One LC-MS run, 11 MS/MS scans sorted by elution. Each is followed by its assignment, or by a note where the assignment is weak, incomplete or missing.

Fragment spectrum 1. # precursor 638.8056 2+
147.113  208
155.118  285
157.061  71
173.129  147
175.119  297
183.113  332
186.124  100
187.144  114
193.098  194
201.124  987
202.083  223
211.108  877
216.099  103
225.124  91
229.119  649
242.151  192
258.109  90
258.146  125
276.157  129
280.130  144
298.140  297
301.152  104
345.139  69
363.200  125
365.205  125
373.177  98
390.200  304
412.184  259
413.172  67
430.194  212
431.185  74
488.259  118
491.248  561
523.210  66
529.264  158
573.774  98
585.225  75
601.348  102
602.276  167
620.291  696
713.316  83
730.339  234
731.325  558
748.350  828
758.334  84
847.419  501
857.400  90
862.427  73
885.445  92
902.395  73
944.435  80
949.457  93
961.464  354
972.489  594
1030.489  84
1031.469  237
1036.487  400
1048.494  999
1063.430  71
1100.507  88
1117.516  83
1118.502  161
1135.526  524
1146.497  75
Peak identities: 147.113 -> y1 +K, 276.157 -> y2 +E, 390.200 -> y3 +N, 491.248 -> y4 +T, 620.291 -> y5 +E, 748.350 -> y6 +Q, 847.419 -> y7 +V, 961.464 -> y8 +N, 1048.494 -> y9 +S, 1135.526 -> y10 +S, 229.119 -> b2 +(ac)-VS, 430.194 -> b4 +SN, 529.264 -> b5 +V, 258.146 -> y2-18, 373.177 -> y3-17, 602.276 -> y5-18, 730.339 -> y6-18, 731.325 -> y6-17, 944.435 -> y8-17, 1030.489 -> y9-18, 1031.469 -> y9-17, 1117.516 -> y10-18, 1118.502 -> y10-17, 211.108 -> b2-18, 298.140 -> b3-18, 412.184 -> b4-18, 413.172 -> b4-17, 201.124 -> a2, 202.083 -> internal SN, 216.099 -> internal TN, 258.109 -> internal QE, 301.152 -> internal SNV
First choice: (ac)-VSSNVQETNEK [probable]

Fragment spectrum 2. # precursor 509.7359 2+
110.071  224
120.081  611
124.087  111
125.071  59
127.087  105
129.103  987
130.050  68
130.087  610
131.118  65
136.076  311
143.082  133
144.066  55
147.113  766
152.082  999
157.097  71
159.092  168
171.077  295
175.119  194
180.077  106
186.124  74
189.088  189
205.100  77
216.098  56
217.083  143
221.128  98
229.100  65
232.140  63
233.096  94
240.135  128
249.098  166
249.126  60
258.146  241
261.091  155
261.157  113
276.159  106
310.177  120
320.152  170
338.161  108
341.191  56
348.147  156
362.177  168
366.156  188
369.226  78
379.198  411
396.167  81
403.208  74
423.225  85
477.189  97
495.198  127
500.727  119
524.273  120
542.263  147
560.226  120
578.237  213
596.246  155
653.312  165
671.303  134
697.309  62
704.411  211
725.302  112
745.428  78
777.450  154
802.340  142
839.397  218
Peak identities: 147.113 -> y1 +K, 276.159 -> y2 +E, 423.225 -> y3 +F, 524.273 -> y4 +T, 653.312 -> y5 +E, 839.397 -> y6 +W, 180.077 -> b1 +(ac)-H, 366.156 -> b2 +W, 495.198 -> b3 +E, 596.246 -> b4 +T, 129.103 -> y1-18, 130.087 -> y1-17, 258.146 -> y2-18, 348.147 -> b2-18, 477.189 -> b3-18, 578.237 -> b4-18, 725.302 -> b5-18, 152.082 -> a1, 338.161 -> a2, 500.727 -> prec-18(2+), 221.128 -> internal TF-28, 249.126 -> internal TF, 110.071 -> imm H, 120.081 -> imm F, 159.092 -> imm W
First choice: (ac)-HWETFEK [probable]

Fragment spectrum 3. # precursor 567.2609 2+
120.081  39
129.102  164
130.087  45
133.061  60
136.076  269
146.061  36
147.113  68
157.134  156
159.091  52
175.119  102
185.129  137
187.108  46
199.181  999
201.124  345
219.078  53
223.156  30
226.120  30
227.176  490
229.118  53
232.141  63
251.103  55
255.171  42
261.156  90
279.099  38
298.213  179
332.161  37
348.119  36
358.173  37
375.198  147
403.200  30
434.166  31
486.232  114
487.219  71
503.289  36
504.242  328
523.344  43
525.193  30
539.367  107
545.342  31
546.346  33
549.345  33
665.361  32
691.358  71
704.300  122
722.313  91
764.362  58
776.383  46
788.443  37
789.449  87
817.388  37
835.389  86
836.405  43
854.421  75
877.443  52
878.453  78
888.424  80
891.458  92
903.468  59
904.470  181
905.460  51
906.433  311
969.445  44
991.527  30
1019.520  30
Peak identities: 175.119 -> y1 +R, 691.358 -> y6, 854.421 -> y7 +Y, 969.445 -> y8 +D, 279.099 -> b2 +YD, 836.405 -> y7-18, 251.103 -> a2, 136.076 -> imm Y
First choice: YDYGMTLNR via the M+1 peak [probable]

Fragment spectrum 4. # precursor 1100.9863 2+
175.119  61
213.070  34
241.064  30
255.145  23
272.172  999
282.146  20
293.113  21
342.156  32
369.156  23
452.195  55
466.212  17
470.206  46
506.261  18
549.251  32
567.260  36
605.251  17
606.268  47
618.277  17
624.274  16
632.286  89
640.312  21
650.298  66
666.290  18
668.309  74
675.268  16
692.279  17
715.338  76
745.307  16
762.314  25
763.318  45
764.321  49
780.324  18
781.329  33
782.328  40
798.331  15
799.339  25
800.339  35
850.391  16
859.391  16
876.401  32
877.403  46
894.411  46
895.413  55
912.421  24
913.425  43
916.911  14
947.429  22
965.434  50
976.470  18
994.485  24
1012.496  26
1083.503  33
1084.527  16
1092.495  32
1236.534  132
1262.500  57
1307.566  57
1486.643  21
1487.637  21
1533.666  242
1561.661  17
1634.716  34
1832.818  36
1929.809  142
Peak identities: 175.119 -> y1 +R, 272.172 -> y2 +P, 715.338 -> y7, 1236.534 -> y11, 1307.566 -> y12 +A, 1533.666 -> y14 +PE, 1634.716 -> y15 +T, 1832.818 -> y17 +PT, 916.911 -> y17(2+), 241.064 -> b2 +C(pyrocam)P, 369.156 -> b3 +K, 466.212 -> b4 +P, 567.260 -> b5 +T, 668.309 -> b6 +T, 894.411 -> b8 +PE, 965.434 -> b9 +A, 1486.643 -> b13, 1929.809 -> b18, 255.145 -> y2-17, 549.251 -> b5-18, 650.298 -> b6-18, 876.401 -> b8-18, 947.429 -> b9-18, 213.070 -> a2, 640.312 -> a6, 1487.637 -> b13 iso1
First choice: C(pyrocam)PKPTTPEAPTC(cam)YPGSSDPR [favoured]

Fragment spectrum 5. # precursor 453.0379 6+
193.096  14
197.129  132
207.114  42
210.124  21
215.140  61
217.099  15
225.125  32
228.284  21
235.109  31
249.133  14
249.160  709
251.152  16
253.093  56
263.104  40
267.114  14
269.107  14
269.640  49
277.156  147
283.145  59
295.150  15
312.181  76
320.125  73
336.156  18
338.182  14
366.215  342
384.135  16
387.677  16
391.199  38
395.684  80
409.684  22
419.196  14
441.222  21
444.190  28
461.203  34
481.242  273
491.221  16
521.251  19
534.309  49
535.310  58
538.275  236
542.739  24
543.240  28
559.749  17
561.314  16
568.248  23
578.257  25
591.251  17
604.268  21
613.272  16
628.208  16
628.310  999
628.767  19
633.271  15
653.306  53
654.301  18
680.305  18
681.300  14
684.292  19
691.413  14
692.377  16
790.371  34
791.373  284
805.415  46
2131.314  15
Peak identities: 312.181 -> y2 +HR, 441.222 -> y3 +E, 538.275 -> y4 +P, 269.640 -> y4(2+), 653.306 -> y5 +D, 790.371 -> y6 +H, 395.684 -> y6(2+), 461.203 -> y7(2+) +M, 542.739 -> y8(2+) +Y, 578.257 -> y9(2+) +A, 628.767 -> y10(2+) +T, 543.240 -> y13(3+) +HSF, 684.292 -> y17(3+), 295.150 -> y2-17, 521.251 -> y4-17, 225.125 -> b2-18, 215.140 -> a2
First choice: ELYGSIHNN(deam)GHSFTAYMHDPEHR [favoured]; ELYGSIHN(deam)NGHSFTAYMHDPEHR [outside chance]

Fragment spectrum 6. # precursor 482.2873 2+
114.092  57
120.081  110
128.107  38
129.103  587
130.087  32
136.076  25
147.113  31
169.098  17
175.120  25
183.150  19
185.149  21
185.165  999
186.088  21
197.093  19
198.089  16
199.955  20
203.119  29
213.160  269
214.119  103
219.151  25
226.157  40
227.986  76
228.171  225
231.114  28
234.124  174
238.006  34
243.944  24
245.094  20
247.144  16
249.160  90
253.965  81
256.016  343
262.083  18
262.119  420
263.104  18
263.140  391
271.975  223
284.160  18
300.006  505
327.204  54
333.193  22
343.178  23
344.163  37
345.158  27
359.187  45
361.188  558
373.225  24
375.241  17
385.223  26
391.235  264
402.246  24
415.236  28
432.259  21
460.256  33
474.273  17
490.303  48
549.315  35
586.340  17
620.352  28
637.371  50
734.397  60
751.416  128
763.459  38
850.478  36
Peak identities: 263.140 -> y2 +PF, 391.235 -> y3 +K, 490.303 -> y4 +V, 637.371 -> y5 +F, 751.416 -> y6 +N, 850.478 -> y7 +V, 213.160 -> b2 +IV, 327.204 -> b3 +N, 474.273 -> b4 +F, 373.225 -> y3-18, 620.352 -> y5-17, 734.397 -> y6-17, 185.165 -> a2, 361.188 -> internal VNF, 375.241 -> internal FVK, 460.256 -> internal VNFV, 120.081 -> imm F
First choice: IVNFVKPF [secure]

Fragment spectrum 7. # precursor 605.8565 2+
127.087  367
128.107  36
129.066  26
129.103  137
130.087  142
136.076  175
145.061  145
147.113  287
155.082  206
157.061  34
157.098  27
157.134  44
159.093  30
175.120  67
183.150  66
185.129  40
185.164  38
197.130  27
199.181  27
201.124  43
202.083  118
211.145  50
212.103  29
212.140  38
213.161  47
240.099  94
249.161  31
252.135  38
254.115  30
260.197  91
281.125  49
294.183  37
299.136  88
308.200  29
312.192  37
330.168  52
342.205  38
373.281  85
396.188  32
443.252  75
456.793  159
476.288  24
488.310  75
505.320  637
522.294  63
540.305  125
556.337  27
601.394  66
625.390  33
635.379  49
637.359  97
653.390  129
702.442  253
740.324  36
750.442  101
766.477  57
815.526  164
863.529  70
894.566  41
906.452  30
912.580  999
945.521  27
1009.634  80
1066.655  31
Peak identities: 147.113 -> y1 +K, 260.197 -> y2 +I, 373.281 -> y3 +L, 488.310 -> y4 +D, 601.394 -> y5 +L, 702.442 -> y6 +T, 815.526 -> y7 +L, 912.580 -> y8 +P, 456.793 -> y8(2+), 1009.634 -> y9 +P, 505.320 -> y9(2+), 1066.655 -> y10 +G, 145.061 -> b2 +SG, 202.083 -> b3 +G, 299.136 -> b4 +P, 396.188 -> b5 +P, 129.103 -> y1-18, 130.087 -> y1-17, 894.566 -> y8-18, 281.125 -> b4-18, 127.087 -> internal GP-28, 155.082 -> internal GP, 183.150 -> internal PL-28, 211.145 -> internal PL, 212.103 -> internal GGP, 252.135 -> internal GPP, 294.183 -> internal PLT-18, 308.200 -> internal PPL, 312.192 -> internal PLT, 330.168 -> internal TLD, 342.205 -> internal LDL, 443.252 -> internal LTLD, 540.305 -> internal PLTLD, 637.359 -> internal PPLTLD, 653.390 -> internal PLTLDL
First choice: SGGPPLTLDLIK [secure]

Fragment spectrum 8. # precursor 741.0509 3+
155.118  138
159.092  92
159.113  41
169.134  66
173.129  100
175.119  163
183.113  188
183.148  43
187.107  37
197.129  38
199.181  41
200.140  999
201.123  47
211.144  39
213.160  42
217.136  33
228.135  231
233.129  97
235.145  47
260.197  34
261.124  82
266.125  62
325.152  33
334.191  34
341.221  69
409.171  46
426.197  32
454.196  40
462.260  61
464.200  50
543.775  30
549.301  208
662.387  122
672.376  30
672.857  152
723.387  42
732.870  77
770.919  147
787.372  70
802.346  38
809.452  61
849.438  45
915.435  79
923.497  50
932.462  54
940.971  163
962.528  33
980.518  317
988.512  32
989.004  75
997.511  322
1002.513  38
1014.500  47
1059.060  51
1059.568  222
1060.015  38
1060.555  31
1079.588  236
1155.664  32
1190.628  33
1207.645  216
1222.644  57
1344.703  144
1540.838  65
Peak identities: 175.119 -> y1 +R, 549.301 -> y5, 662.387 -> y6 +I, 809.452 -> y7 +F, 923.497 -> y8 +N, 980.518 -> y9 +G, 1079.588 -> y10 +V, 1207.645 -> y11 +Q, 1344.703 -> y12 +H, 672.857 -> y12(2+), 1540.838 -> y14 +PV, 770.919 -> y14(2+), 940.971 -> y17(2+) +D(-h2o)NE, 997.511 -> y18(2+) +L, 228.135 -> b2 +NL, 341.221 -> b3 +L, 1014.500 -> b9, 1190.628 -> y11-17, 932.462 -> y17-17(2+), 988.512 -> y18-18(2+), 989.004 -> y18-17(2+), 200.140 -> a2, 169.134 -> internal PV-28, 173.129 -> internal IS-28, 183.113 -> internal IS-18, 197.129 -> internal PV, 201.123 -> internal IS, 266.125 -> internal HQ, 325.152 -> internal LD(-h2o)N, 334.191 -> internal PVH, 454.196 -> internal LD(-h2o)NE
First choice: NLLD(-h2o)NEPVHQVGNFISSSLR [uncertain]; NLLDNE(-h2o)PVHQVGNFISSSLR [outside chance]
Same sequence; the site is what is uncertain.

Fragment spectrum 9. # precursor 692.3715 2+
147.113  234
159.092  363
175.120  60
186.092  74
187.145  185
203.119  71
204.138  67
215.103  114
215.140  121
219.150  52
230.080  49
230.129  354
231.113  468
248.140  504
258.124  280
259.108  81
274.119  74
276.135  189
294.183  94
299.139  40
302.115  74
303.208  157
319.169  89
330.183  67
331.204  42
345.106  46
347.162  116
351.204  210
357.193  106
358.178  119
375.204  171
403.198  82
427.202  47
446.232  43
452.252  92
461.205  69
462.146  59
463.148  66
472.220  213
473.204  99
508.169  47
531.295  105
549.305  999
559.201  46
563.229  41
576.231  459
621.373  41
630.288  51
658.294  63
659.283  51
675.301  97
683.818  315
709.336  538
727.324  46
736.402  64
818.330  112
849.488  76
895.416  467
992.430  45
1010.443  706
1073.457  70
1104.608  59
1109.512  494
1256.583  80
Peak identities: 175.120 -> y1 +R, 621.373 -> y5, 736.402 -> y6 +D, 849.488 -> y7 +L, 215.140 -> b2 +TL, 1104.608 -> y10-64, 187.145 -> a2
First choice: TLATM(ox)LDVSLFR via the M+1 peak [uncertain]

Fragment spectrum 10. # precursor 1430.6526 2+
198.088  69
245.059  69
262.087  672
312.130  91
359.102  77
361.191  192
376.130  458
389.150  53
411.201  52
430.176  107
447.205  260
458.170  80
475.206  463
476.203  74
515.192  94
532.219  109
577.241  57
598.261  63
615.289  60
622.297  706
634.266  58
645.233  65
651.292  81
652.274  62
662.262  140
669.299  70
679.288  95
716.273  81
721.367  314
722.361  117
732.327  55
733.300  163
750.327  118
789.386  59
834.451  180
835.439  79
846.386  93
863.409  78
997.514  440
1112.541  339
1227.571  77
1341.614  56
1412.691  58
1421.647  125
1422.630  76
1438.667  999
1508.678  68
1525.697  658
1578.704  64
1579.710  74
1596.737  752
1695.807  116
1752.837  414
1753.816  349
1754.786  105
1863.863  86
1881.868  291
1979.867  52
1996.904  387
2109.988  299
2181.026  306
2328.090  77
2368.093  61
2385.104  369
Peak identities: 622.297 -> y5, 721.367 -> y6 +V, 834.451 -> y7 +L, 997.514 -> y8 +Y, 1112.541 -> y9 +D, 1227.571 -> y10 +D, 1341.614 -> y11 +N, 1438.667 -> y12 +P, 1525.697 -> y13 +S, 1596.737 -> y14 +A, 1695.807 -> y15 +V, 1752.837 -> y16 +G, 1881.868 -> y17 +E, 1996.904 -> y18 +D, 2109.988 -> y19 +L, 2181.026 -> y20 +A, 2328.090 -> y21 +F, 262.087 -> b2 +NM(ox), 376.130 -> b3 +N, 532.219 -> b5 +VG, 679.288 -> b6 +F, 750.327 -> b7 +A, 863.409 -> b8 +L, 1421.647 -> b14, 2385.104 -> b22, 1508.678 -> y13-17, 1579.710 -> y14-17, 1863.863 -> y17-18, 1979.867 -> y18-17, 2368.093 -> y22-17, 198.088 -> b2-64, 245.059 -> b2-17, 312.130 -> b3-64, 359.102 -> b3-17, 411.201 -> b4-64, 458.170 -> b4-17, 515.192 -> b5-17, 615.289 -> b6-64, 662.262 -> b6-17, 733.300 -> b7-17, 846.386 -> b8-17, 651.292 -> a6, 361.191 -> internal VFN
First choice: NM(ox)NVGFALDEGVASPNDDYLVFNGER via the M+1 peak [secure]

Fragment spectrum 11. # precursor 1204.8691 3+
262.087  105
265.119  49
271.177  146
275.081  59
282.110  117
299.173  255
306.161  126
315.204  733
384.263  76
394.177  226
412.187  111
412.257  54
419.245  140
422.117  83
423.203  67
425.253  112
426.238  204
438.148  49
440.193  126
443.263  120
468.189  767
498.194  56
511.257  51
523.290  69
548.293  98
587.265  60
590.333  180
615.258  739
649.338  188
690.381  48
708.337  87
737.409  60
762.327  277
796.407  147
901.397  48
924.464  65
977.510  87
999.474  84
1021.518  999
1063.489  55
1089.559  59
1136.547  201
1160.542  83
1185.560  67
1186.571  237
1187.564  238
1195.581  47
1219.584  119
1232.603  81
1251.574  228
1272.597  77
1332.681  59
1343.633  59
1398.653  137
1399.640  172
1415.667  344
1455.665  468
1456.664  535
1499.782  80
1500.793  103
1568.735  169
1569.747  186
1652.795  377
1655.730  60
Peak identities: 306.161 -> y2 +MR, 419.245 -> y3 +L, 548.293 -> y4 +E, 649.338 -> y5 +T, 796.407 -> y6 +F, 924.464 -> y7 +Q, 1021.518 -> y8 +P, 511.257 -> y8(2+), 1136.547 -> y9 +D, 1251.574 -> y10 +D, 1398.653 -> y11 +F, 1455.665 -> y12 +G, 1568.735 -> y13 +L, 299.173 -> b4, 412.257 -> b5 +I, 999.474 -> b10, 1185.560 -> b11 +W, 1272.597 -> b12 +S, 1343.633 -> b13 +A, 271.177 -> a4, 384.263 -> a5, 422.117 -> internal C(cam)NM(ox), 438.148 -> internal NYC(cam), 1186.571 -> b11 iso1, 1456.664 -> y12 iso1, 1569.747 -> y13 iso1
First choice: GIGAIDDNKDWSANYC(cam)NM(ox)LGFDDPQFTELMR via the M+3 peak [probable]

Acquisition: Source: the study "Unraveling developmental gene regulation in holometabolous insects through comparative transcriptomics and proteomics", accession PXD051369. Species of origin: Bombyx mori. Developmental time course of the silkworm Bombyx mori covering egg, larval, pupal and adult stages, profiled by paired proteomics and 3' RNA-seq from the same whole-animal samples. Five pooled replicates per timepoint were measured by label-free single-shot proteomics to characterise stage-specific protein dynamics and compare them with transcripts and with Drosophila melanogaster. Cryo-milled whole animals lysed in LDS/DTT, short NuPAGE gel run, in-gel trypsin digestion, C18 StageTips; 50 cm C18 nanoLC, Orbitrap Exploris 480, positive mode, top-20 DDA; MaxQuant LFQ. Recorded for this sample: material: whole animal; time: pupa, day 3 post-pupation; stage: pupa. The enzyme used for digestion was trypsin. Instrument: Orbitrap Exploris 480 (fragmentation by HCD).